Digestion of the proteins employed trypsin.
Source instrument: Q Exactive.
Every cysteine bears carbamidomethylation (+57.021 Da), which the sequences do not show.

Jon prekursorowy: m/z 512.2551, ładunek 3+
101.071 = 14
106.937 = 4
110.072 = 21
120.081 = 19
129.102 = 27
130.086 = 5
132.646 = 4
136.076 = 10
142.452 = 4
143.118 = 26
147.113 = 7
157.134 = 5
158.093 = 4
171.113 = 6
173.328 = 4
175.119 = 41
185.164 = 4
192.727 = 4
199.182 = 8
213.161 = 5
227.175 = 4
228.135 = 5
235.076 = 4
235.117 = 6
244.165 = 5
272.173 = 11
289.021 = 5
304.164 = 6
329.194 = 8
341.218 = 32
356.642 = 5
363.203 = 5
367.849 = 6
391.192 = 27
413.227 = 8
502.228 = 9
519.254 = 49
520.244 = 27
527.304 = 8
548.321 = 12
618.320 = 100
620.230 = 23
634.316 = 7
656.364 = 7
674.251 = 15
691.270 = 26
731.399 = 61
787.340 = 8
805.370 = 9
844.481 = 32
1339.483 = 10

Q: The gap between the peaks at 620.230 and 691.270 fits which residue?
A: The observed gap, 71.040, agrees with the residue mass of alanine (A), 71.037.

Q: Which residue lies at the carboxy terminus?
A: Arginine, symbol R.

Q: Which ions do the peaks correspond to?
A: 618.320 [y5], 731.399 [y6], 519.254 [y4], 175.119 [y1], 844.481 [y7], 341.218 [internal-LVQ], 391.192 [y3], 691.270 [b7], 620.230 [b6], 674.251 [b7-NH3], 101.071 [Imm-Q], 502.228 [y4-NH3], 199.182 [internal-IL-CO], 787.340 [b8-NH3], 304.164 [y2], 228.135 [internal-VQ], 213.161 [internal-LV], 158.093 [y1-NH3], 235.076 [b2], 227.175 [internal-IL], 185.164 [internal-LV-CO]

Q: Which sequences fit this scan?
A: M[Oxidation]SAENAAILVQSER
ID confidence: secure, 99%